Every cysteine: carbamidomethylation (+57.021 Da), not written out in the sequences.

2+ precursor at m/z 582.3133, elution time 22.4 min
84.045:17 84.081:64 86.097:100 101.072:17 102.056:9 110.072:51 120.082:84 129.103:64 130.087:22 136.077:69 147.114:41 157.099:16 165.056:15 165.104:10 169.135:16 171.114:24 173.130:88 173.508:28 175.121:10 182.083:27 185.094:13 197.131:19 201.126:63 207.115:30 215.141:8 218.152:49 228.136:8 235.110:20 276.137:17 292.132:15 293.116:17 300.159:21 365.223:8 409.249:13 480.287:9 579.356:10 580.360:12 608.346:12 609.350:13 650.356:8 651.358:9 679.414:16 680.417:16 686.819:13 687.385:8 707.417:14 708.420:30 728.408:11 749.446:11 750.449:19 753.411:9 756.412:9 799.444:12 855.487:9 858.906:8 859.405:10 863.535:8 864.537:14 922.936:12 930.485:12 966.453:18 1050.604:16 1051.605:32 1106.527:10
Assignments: 182.083 -> y1 +Y, 197.131 -> b2 +VP, 579.356 -> b6, 707.417 -> b7 +Q, 293.116 -> y2-NH3, 169.135 -> a2, 679.414 -> a7, 84.045 -> Imm-Q-NH3, 86.097 -> Imm-L/I, 101.072 -> Imm-Q, 120.082 -> Imm-F, 136.077 -> Imm-Y
Call: VPPTIAQFQY
Match confidence: low, 55%

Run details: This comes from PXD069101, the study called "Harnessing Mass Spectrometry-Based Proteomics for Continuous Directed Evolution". Species of origin: Saccharomyces cerevisiae. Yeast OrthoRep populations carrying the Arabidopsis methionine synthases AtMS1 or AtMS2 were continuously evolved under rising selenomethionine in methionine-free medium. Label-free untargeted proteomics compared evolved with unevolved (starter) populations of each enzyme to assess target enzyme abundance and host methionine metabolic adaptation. The sample: method: nano C18 LC, Orbitrap Fusion DDA, label-free. The protease used was trypsin. The peptide ions were fragmented by HCD.